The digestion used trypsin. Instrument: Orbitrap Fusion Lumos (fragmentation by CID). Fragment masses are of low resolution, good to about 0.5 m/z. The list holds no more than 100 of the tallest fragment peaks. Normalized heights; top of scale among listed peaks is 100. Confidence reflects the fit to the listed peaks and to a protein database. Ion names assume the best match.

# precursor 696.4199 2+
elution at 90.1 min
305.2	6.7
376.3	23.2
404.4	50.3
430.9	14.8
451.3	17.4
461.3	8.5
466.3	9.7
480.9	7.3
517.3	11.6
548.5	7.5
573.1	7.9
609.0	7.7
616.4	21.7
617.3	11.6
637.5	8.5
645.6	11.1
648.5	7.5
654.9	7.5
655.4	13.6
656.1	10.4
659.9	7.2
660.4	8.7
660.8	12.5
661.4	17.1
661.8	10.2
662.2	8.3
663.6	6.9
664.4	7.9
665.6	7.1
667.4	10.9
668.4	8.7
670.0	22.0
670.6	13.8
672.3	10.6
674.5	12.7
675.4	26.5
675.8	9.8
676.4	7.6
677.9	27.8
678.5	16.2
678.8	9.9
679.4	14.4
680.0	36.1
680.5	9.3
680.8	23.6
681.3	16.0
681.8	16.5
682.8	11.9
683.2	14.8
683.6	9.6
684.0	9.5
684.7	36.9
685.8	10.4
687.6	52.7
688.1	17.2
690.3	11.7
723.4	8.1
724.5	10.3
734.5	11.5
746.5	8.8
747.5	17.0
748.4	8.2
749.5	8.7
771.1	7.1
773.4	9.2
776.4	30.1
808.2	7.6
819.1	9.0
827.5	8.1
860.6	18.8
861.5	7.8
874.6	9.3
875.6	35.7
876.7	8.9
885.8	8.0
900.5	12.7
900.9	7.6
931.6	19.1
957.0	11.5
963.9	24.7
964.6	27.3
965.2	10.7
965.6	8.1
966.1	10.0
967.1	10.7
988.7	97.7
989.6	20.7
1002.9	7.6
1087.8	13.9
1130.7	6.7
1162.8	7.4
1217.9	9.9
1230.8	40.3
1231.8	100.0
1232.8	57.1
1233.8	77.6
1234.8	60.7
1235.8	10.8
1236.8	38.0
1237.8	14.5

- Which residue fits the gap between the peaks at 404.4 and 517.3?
  Between the peaks lies a gap of 112.9, matching leucine or isoleucine (L/I), for which the residue mass is 113.1.

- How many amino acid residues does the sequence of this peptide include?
  Length: 10 residues.

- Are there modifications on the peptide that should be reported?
  Affirmative: a TMTpro tag on the N-terminus.

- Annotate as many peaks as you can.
  y4: 461.3
y6: 645.6
y7: 776.4
y8: 875.6
y9: 988.7
b1: 404.4
b2: 517.3
b3: 616.4
b4: 747.5
b5: 860.6
b6: 931.6
b7: 1002.9
b8: 1130.7
b9: 1217.9
a1: 376.3
prec-18^2: 687.6
b3 M+1: 617.3
b4 M+1: 748.4
b5 M+1: 861.5
y8 M+1: 876.7
y9 M+1: 989.6

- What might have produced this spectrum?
  (+304.21)-VLVMLAAQSR
Reliability: secure, 99%
Not ruled out: none

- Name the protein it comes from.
  FAST kinase domain-containing protein 4 (TBRG4, Q969Z0), residues 261 to 270.

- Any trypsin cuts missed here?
  None.

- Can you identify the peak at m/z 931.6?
  The peak at m/z 931.6 comes from b6, that is, the first 6 residues (VLVMLA), charge 1+.

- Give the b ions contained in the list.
  b1, b2, b3, b4, b5, b6, b7, b8 and b9.